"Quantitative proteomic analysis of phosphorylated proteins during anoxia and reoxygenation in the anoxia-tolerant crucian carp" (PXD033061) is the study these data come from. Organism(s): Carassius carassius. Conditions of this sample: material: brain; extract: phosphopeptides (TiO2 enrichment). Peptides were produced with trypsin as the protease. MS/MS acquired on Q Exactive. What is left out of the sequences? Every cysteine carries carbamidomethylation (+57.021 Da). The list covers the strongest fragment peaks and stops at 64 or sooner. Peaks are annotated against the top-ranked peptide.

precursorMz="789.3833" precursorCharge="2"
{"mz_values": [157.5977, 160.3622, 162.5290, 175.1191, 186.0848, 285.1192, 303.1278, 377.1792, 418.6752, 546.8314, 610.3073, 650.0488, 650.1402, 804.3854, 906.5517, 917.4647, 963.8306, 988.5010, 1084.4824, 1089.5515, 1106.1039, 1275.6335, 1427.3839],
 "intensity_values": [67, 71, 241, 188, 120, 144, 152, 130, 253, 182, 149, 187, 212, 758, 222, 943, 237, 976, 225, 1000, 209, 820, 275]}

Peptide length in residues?
Number of residues: 14.

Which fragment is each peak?
175.1191 y1 | 285.1192 b3-H2O | 303.1278 b3 | 377.1792 y3 | 804.3854 y7 | 917.4647 y8 | 988.5010 y9 | 1089.5515 y10 | 1275.6335 y11

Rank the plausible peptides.
SSQWTALNEALSDR
Match probability: 99%

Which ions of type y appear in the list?
y1, y3, y7, y8, y9, y10 and y11.

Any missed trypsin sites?
No.